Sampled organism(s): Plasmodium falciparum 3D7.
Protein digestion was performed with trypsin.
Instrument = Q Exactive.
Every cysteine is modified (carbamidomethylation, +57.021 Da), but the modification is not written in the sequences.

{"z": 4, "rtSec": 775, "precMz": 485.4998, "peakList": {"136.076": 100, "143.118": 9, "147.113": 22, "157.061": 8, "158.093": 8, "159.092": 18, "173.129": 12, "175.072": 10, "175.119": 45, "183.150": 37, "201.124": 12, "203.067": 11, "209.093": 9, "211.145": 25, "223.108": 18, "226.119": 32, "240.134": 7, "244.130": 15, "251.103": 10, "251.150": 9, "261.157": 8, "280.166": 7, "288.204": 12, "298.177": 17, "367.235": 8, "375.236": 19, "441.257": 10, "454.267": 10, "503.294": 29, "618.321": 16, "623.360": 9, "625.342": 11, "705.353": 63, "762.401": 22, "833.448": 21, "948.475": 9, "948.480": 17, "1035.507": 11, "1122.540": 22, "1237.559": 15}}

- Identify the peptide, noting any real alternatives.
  {"IKPLSYDSSDKSDQSLR": "very high"}

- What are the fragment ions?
    136.076 imm Y
  705.353 y6+
  175.119 y1+
  183.150 internal PL-CO
  503.294 y4+
  211.145 internal PL
  1122.540 y10+
  833.448 y7+
  375.236 y3+
  223.108 internal SY-CO
  298.177 internal PLS
  618.321 y5+
  244.130 internal DK
  1237.559 y11+
  173.129 internal LS-CO
  201.124 internal LS
  288.204 y2+
  1035.507 y9+
  203.067 internal DS
  175.072 internal SS
  251.103 internal SY
  948.475 y8+
  158.093 y1-NH3+
  157.061 internal SS-H2O
  280.166 internal PLS-H2O

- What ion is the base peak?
  m/z 136.076 is due to imm Y, that is, the immonium ion of tyrosine.

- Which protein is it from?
  Uncharacterized protein (PF3D7_1002900, Q8IK07), residues 66 to 82.

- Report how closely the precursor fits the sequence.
  The calculated m/z comes out at 485.4996, for an error of +0.3 ppm.